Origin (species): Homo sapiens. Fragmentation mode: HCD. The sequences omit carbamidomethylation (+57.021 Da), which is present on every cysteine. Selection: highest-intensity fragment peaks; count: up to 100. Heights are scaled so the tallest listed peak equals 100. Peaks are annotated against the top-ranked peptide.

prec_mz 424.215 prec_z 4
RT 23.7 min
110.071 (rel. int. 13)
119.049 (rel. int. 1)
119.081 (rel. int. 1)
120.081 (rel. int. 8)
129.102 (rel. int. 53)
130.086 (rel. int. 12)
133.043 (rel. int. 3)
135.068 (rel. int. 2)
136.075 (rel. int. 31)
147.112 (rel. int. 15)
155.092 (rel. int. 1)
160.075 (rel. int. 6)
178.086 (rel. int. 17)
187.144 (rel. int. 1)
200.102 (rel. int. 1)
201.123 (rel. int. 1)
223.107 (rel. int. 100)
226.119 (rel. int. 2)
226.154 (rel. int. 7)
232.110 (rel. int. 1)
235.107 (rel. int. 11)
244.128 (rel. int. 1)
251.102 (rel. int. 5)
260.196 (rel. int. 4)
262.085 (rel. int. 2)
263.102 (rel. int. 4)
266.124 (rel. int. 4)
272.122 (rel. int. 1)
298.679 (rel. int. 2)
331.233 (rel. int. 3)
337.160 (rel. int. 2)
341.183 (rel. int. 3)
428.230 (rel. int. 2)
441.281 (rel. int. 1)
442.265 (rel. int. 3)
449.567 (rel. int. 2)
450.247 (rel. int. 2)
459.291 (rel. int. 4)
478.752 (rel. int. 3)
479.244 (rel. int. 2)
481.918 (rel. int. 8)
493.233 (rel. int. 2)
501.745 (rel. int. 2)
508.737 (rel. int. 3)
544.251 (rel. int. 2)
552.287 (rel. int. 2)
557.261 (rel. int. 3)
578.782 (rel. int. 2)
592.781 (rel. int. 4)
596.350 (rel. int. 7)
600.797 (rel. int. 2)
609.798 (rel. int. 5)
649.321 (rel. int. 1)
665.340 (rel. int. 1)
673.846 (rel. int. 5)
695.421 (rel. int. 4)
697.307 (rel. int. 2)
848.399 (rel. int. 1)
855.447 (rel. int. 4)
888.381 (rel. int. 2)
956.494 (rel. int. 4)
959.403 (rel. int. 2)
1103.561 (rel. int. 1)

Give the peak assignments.
a2 = 223.107 | y1-H2O = 129.102 | imm. Y = 136.075 | y1 = 147.112 | imm. H = 110.071 | y1-NH3 = 130.086 | DF-CO internal = 235.107 | y12^3 = 481.918 | imm. F = 120.081 | y5 = 596.350 | PK internal = 226.154 | y11^2 = 673.846 | b2 = 251.102 | y10^2 = 609.798 | y8 = 956.494 | y6 = 695.421 | DF internal = 263.102 | y7 = 855.447 | y4 = 459.291 | y2 = 260.196 | HQ internal = 266.124 | y3 = 331.233 | PKD internal = 341.183 | y8^2 = 478.752 | imm. C(cam) = 133.043 | y4-NH3 = 442.265 | y5^2 = 298.679 | y9^2 = 552.287 | HQAL internal = 450.247 | HQA internal = 337.160 | y11^3 = 449.567 | y7^2 = 428.230 | y10-H2O^2 = 600.797 | TC internal = 262.085 | y4-H2O = 441.281 | QA internal = 200.102 | KD internal = 244.128 | y9 = 1103.561

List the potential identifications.
SYPKDFTCVHQALK, probability 99%